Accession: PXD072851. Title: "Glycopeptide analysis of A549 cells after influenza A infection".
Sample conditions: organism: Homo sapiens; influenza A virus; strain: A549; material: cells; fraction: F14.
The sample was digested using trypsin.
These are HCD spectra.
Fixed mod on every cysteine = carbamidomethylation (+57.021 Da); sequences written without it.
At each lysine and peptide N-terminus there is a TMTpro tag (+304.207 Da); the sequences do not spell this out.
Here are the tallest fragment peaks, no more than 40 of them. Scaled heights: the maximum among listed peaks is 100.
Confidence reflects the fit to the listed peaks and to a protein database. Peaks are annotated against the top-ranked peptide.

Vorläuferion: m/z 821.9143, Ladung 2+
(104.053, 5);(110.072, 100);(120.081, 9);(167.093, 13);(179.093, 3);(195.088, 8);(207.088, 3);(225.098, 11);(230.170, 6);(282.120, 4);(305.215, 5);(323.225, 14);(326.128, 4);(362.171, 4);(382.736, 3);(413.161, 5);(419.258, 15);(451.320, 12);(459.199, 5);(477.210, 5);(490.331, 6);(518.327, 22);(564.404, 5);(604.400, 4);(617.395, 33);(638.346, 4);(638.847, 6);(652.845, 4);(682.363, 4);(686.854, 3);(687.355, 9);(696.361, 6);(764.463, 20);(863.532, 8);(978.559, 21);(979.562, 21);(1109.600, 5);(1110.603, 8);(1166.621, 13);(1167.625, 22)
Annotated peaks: 477.210 is y4; 419.258 is b1 +N; 518.327 is b2 +V; 617.395 is b3 +V; 764.463 is b4 +F; 863.532 is b5 +V; 978.559 is b6 +D; 1109.600 is b7 +M; 1166.621 is b8 +G; 459.199 is y4-18; 686.854 is b10-18(2+); 490.331 is a2; 167.093 is GH-28 internal; 195.088 is GH internal; 207.088 is HS-18 internal; 225.098 is HS internal; 282.120 is GHS internal; 326.128 is MGH internal; 362.171 is FVD internal; 413.161 is MGHS internal; 104.053 is imm(M); 110.072 is imm(H); 120.081 is imm(F); 305.215 is tag ion; 979.562 is b6+i
Top candidate: NVVFVDMGHSAY - 99%
Elemental formula: C68[13C]7H112N16[15N]2O21S
Precursor error: -0.3 ppm
Intensity explained: 76%
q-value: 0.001
Protein's organism: Homo sapiens
Observed mass: 1641.814 Da
Peptide ends: one end was not made by the enzyme
Order not fixed by the main ion series: H9-Y12